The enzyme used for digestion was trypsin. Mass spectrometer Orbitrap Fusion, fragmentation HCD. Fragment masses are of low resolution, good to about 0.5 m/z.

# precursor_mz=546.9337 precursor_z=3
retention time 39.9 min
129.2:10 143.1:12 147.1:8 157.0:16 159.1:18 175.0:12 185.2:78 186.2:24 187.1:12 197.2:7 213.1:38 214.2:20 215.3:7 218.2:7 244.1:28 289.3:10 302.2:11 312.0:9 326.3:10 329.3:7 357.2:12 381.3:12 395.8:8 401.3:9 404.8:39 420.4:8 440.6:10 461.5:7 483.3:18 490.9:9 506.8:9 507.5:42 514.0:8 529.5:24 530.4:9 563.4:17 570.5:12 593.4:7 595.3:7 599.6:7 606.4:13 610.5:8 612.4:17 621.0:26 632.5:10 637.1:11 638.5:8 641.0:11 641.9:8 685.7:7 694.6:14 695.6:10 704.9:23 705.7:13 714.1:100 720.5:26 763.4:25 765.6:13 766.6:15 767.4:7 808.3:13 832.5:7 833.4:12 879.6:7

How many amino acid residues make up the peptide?
13 amino acid residues.

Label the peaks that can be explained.
ion	m/z
y1	147.1
immonium W	159.1
a2	185.2
b2	213.1
y3	381.3
y8^2+	514.0
y9^2+	563.4
b5-H2O	595.3
y10^2+ or b10-H2O^2+	621.0
y11^2+	714.1
y12^2+	763.4
y6	832.5

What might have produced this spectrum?
1. IVWDVGHQC(cam)YPHK - firm, 99%

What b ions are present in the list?
b2.

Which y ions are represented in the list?
y1, y3, y6, y8, y9, y11 and y12.